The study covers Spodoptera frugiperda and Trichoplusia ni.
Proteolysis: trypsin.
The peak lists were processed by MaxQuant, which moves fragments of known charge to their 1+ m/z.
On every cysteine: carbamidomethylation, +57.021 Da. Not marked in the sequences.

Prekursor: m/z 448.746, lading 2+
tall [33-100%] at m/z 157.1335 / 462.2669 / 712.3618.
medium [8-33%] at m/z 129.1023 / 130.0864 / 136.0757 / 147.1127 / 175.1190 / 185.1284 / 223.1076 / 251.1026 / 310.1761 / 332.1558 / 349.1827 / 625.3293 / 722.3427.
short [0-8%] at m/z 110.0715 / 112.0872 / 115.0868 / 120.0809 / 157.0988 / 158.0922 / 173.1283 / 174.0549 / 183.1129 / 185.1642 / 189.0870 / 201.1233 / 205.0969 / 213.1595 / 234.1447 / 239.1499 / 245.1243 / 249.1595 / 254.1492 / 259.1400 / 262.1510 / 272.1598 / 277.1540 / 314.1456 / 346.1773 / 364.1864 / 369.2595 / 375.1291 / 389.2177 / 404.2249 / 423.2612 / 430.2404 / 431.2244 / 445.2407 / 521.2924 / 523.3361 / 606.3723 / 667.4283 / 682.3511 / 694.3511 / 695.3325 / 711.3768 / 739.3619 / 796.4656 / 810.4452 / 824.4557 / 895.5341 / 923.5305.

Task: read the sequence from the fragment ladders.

With m/z 448.746 and charge 2+, the precursor has a neutral mass of 895.477 Da.

The y ladder begins at 19.018 (water plus a proton) and is read from the C-terminus:
y1 175.1190: +156.1012 = R
y2 262.1510: +87.0320 = S
y3 349.1827: +87.0317 = S
y4 462.2669: +113.0842 = L/I
y5 625.3293: +163.0624 = Y
y6 712.3618: +87.0325 = S
From the last y ion to the whole peptide (MH+): 184.12 = tentatively A + L/I, order unknown

For the b series, read from the N-terminus and start from a proton (1.007):
b2 185.1284: +184.1211 = tentatively A + L/I, order unknown
b3 272.1598: +87.0314 = S

Partial sequence: <gap 184.1211>SYLSSR. Any L could be I.

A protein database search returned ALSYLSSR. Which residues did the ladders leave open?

184.1211 Da is AL, whose residues add up to 184.121.
The whole peptide comes to 895.476 Da, against 895.477 measured.

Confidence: 99%
What each peak is:
175.1190  y1
262.1510  y2
349.1827  y3
462.2669  y4
625.3293  y5
712.3618  y6
185.1284  b2
272.1598  b3
158.0922  y1-NH3
245.1243  y2-NH3
332.1558  y3-NH3
445.2407  y4-NH3
694.3511  y6-H2O
695.3325  y6-NH3
404.2249  y7-H2O^2
254.1492  b3-H2O
157.1335  a2
173.1283  int. LS-CO
183.1129  int. LS-H2O
201.1233  int. LS
223.1076  int. SY-CO
249.1595  int. YL-CO
251.1026  int. SY
277.1540  int. YL
346.1773  int. LSY-H2O
364.1864  int. LSY
112.0872  imm(R-NH3)
136.0757  imm(Y)